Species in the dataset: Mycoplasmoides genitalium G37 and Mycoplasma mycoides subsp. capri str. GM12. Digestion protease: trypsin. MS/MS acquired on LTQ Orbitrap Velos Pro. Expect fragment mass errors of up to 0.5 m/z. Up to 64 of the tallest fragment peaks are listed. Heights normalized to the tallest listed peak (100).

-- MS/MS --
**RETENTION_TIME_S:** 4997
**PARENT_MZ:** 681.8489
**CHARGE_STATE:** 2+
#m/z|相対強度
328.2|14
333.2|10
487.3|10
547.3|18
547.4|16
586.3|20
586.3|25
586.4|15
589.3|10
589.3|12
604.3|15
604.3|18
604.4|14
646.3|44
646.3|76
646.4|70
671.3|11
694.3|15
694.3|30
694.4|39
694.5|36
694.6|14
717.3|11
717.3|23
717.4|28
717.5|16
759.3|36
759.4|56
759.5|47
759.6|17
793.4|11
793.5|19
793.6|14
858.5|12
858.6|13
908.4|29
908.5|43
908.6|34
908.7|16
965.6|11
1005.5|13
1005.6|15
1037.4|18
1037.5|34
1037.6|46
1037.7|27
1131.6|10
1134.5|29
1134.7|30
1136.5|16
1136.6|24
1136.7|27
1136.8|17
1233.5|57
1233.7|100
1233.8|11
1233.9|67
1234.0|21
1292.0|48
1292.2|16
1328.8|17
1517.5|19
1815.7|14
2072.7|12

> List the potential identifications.
#1 EVEFVLGDIEGR	firm, 99%

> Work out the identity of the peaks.
b4-18 at 487.3, b5-18 at 586.3, y5 at 589.3, b5 at 604.3, y6 at 646.3, b6 at 717.4, y7 at 759.4, y8 at 858.6, y9 at 1005.6, b10 at 1131.6, y10 at 1134.7, y11 at 1233.7

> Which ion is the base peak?
m/z 1233.7 corresponds to y11, i.e. the last 11 residues (VEFVLGDIEGR), charge 1+.

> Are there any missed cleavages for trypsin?
None present.